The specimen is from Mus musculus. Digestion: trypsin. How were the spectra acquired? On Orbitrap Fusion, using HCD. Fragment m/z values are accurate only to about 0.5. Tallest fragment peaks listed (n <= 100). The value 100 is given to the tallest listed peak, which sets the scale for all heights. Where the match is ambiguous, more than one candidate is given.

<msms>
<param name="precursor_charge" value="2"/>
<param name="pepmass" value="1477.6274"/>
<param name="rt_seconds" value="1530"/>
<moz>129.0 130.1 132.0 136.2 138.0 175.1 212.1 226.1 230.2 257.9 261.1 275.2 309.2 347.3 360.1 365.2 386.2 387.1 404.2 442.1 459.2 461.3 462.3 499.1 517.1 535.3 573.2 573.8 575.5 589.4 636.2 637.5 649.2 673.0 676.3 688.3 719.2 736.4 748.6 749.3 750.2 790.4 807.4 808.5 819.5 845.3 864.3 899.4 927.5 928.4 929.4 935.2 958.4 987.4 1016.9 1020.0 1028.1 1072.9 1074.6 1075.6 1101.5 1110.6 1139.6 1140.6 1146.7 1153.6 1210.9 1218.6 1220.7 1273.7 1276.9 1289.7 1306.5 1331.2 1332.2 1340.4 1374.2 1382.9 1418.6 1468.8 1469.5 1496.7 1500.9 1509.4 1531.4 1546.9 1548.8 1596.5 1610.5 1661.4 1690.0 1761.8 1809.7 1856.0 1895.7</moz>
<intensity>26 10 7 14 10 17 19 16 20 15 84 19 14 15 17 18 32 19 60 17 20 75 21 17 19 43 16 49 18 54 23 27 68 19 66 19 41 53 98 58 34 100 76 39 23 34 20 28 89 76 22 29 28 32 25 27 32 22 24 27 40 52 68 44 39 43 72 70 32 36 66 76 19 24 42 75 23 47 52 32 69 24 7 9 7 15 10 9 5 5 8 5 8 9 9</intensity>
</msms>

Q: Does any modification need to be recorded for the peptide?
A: No modification to report.

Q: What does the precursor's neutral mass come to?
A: 2953.240 Da = 2 × (m/z − 1.00728).

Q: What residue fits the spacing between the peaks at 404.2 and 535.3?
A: The distance between the peaks is 131.1, which fits the residue mass of methionine (M), 131.0.

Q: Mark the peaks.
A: 261.1 y2 +NK, 360.1 y3 +V, 461.3 y4 +T, 589.4 y5 +Q, 676.3 y6 +S, 790.4 y7 +N, 927.5 y8 +H, 1074.6 y9 +F, 1218.6 y11 +GS, 1289.7 y12 +A, 1418.6 y13 +E, 1546.9 y14 +Q, 1153.6 y21++, 175.1 b2 +SS, 404.2 b4 +TQ, 535.3 b5 +M, 649.2 b6 +N, 736.4 b7 +S, 899.4 b8 +Y, 1101.5 b10 +SD, 129.0 y1-H2O, 1331.2 y24-H2O++, 386.2 b4-H2O, 517.1 b5-H2O, 719.2 b7-NH3, 958.4 a9, 1468.8 prec-H2O++, 1469.5 prec-NH3++, 136.2 imm Y, 462.3 y4 isotope

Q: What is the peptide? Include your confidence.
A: SSTQMNSYSDSGYQEAGSFHNSQTVNK (firm)

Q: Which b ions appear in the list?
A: b2, b4, b5, b6, b7, b8 and b10.